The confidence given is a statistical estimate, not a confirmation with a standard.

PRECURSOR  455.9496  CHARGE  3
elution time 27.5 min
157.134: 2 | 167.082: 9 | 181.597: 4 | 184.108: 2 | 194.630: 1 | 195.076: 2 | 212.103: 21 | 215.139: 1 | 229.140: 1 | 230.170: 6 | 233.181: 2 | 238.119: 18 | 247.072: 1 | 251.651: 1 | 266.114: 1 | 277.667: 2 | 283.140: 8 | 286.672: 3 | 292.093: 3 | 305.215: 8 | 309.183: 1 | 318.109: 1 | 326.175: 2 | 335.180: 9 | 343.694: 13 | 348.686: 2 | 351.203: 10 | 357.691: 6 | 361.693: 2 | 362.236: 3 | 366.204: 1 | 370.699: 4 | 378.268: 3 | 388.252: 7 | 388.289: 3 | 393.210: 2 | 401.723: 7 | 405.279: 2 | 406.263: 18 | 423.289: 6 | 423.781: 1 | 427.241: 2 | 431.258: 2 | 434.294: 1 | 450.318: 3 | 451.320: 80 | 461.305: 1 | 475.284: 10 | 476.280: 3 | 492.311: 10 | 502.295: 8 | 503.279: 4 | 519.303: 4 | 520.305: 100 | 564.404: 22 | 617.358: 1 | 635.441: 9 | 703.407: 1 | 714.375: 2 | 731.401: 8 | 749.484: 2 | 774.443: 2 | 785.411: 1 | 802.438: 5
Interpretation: (+304.21)-TNPNAIK(+304.21) [almost certain, 99%]
Intensity explained: 66%
Cleavages seen: 6 of 6
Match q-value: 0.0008
Protein's organism: Mus musculus
Order taken from the database: none
Peak assignments: internal NP-28 at 184.108 | internal NP at 212.103 | internal PNA at 283.140 | tag ion at 305.215 | a1 at 378.268 | b1 at 406.263 | y1-17 at 434.294 | y1 at 451.320 | a2 at 492.311 | b2-18 at 502.295 | b2-17 at 503.279 | b2 at 520.305 | y2 at 564.404 | b3 at 617.358 | y3 at 635.441 | a4 at 703.407 | b4-17 at 714.375 | b4 at 731.401 | y4 at 749.484 | a5 at 774.443 | b5-17 at 785.411 | b5 at 802.438

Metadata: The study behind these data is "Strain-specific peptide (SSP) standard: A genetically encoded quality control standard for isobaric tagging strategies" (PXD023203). Sample species: Mus musculus. Protease used: trypsin. Mass spectrometer: Orbitrap Eclipse. Fragmentation method: HCD.